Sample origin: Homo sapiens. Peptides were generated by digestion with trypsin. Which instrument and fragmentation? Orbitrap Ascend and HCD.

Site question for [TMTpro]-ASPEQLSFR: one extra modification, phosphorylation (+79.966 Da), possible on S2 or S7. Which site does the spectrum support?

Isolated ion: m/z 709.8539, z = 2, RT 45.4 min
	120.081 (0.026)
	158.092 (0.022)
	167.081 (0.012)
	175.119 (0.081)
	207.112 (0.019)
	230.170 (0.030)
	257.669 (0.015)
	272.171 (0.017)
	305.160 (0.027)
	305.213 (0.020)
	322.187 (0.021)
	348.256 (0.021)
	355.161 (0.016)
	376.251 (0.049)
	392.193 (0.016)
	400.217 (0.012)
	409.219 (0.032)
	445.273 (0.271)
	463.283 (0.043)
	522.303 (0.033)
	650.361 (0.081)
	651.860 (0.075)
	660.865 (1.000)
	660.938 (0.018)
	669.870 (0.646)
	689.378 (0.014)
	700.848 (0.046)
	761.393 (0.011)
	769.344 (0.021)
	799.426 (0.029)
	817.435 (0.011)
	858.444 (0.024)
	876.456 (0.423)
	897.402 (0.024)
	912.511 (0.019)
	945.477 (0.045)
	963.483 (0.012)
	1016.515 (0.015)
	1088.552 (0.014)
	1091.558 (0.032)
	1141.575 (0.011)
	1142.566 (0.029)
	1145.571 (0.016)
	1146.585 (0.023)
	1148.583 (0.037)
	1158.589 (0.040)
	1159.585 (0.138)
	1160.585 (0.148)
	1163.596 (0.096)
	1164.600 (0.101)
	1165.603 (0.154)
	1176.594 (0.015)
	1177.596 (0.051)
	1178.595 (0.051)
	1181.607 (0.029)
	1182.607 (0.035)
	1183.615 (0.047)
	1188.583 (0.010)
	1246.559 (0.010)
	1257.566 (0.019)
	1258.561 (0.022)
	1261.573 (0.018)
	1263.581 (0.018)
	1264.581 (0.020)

[TMTpro]-AS[Phospho]PEQLSFR, modified at S2. Supporting ion data: y4 at 522.303, y5 at 650.361 and y7 at 876.456. Fit: S2, not S7.

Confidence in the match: 0.99
Ion assignments:
- y1, 175.119
- y2, 322.187
- y3, 409.219
- y4, 522.303
- y5, 650.361
- y7, 876.456
- b1, 376.251
- b4, 769.344
- b5, 897.402
- y1-NH3, 158.092
- y2-NH3, 305.160
- y3-NH3, 392.193
- y6-H2O, 761.393
- y7-H2O, 858.444
- y8-H3PO4, 945.477
- b2-H3PO4, 445.273
- b5-H3PO4, 799.426
- b6-H3PO4, 912.511
- a1, 348.256
- precursor-H3PO4++, 660.865
- precursor-H2O++, 700.848
- internal PEQ, 355.161
- imm. F, 120.081
- whole tag, 305.213